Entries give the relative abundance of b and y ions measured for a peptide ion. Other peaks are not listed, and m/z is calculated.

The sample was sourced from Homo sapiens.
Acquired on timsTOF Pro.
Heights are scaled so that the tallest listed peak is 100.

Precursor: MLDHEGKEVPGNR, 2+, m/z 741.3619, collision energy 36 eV
245.132 54 b2
443.236 72 y4
497.218 94 b4
542.305 73 y5
626.260 100 b5
671.347 45 y6
683.282 81 b6
799.442 58 y7
811.377 16 b7
856.464 98 y8
940.419 61 b8
985.506 64 y9
1039.488 39 b9
1122.565 52 y10
1237.592 64 y11

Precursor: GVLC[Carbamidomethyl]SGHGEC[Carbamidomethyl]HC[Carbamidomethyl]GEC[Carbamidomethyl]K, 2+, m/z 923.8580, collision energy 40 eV
270.181 97 b3
307.143 62 y2
430.212 66 b4
436.186 100 y3
493.208 93 y4
653.238 16 y5
711.324 18 b7
790.297 74 y6
897.388 21 b9
950.328 66 y7
1136.392 39 y9
1194.478 36 b11
1273.451 18 y10
1330.472 16 y11

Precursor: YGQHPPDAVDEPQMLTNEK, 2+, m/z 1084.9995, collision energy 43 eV
390.198 19 y3
486.210 100 b4
491.246 40 y4
583.262 16 b5
604.330 18 y5
735.371 8 y6
795.342 31 b7
960.482 9 y8
1089.525 18 y9
1209.517 21 b11
1374.657 40 y12

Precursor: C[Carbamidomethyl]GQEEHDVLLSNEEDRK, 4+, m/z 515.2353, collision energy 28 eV
303.214 61 y2
346.118 26 b3
418.241 79 y3
428.648 69 b7^2
439.204 40 y7^2
475.161 29 b4
478.182 57 b8^2
495.746 39 y8^2
534.724 37 b9^2
547.283 95 y4
552.288 100 y9^2
591.266 22 b10^2
601.822 33 y10^2
604.203 23 b5
659.336 21 y11^2
676.326 36 y5
741.262 26 b6
756.325 18 b13^2
790.369 48 y6
792.387 14 y13^2
856.289 52 b7
877.401 66 y7
955.357 28 b8
990.485 11 y8
1068.442 28 b9
1103.569 5 y9

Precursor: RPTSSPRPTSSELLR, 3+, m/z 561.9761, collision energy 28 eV
391.717 49 b7^2
401.287 33 y3
451.751 100 y8^2
529.273 31 b5
617.362 13 y5
642.321 52 b12^2
665.360 33 y12^2
704.394 15 y6
715.884 7 y13^2
755.405 27 b14^2
764.410 35 y14^2
902.494 23 y8

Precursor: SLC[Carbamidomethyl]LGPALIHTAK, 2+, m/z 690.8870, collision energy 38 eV
201.123 33 b2
218.150 33 y2
319.198 28 y3
361.154 60 b3
456.257 67 y4
474.238 17 b4
531.260 23 b5
569.341 32 y5
682.425 21 y6
699.349 4 b7
753.462 5 y7
850.515 54 y8
907.536 100 y9
1020.620 39 y10
1062.576 11 b10
1163.624 19 b11
1180.651 12 y11

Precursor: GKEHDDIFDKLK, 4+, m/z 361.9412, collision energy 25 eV
260.197 32 y2
341.643 100 b6^2
388.292 83 y3
452.225 94 b4
503.319 82 y4
567.252 17 b5
650.387 41 y5
682.279 56 b6

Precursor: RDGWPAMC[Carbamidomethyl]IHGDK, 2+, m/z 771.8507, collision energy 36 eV
319.161 100 y3
456.220 37 y4
569.304 86 y5
612.289 33 b5
814.366 29 b7
974.397 16 b8
1087.481 14 b9
1224.540 59 b10

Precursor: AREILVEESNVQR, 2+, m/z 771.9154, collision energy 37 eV
603.321 57 y5
682.425 100 b6
732.363 14 y6
811.467 49 b7
960.474 57 y8
1073.559 33 y9
1315.685 36 y11

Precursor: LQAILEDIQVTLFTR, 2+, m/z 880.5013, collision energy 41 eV
242.150 62 b2
276.167 52 y2
313.187 39 b3
423.235 37 y3
426.271 80 b4
536.319 39 y4
539.355 23 b5
637.367 55 y5
668.398 23 b6
736.435 81 y6
783.425 25 b7
864.494 56 y7
896.509 10 b8
977.578 40 y8
1024.567 56 b9
1092.605 49 y9
1123.636 25 b10
1221.647 13 y10
1224.683 10 b11
1334.731 100 y11
1337.767 11 b12
1518.853 43 y13

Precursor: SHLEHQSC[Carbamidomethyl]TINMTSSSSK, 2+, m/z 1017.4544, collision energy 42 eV
338.182 100 b3
467.225 34 b4
604.284 48 b5
732.342 38 b6
841.372 77 y8
954.456 43 y9

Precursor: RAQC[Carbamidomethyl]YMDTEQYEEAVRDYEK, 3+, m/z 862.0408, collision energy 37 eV
277.626 15 y4^2
439.219 89 y3
513.710 75 b8^2
554.246 17 y4
569.772 57 y9^2
578.232 18 b9^2
642.261 100 b10^2
651.304 72 y10^2
710.347 52 y5
810.339 46 b6
852.835 60 b13^2
880.452 94 y7
925.365 38 b7
1009.495 34 y8
1073.452 89 b17^2
1138.537 17 y9
1154.984 68 b18^2
1219.505 35 b19^2
1283.514 18 b10

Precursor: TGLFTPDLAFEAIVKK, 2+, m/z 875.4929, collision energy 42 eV
272.160 100 b3
275.208 40 y2
374.276 61 y3
419.229 65 b4
487.360 28 y4
520.277 100 b5
558.397 35 y5
617.329 35 b6
687.440 45 y6
732.356 22 b7
834.508 67 y7
845.440 20 b8
905.545 69 y8
916.477 17 b9
1018.630 32 y9
1063.546 18 b10
1133.656 39 y10
1230.709 85 y11
1331.757 18 y12
1478.825 8 y13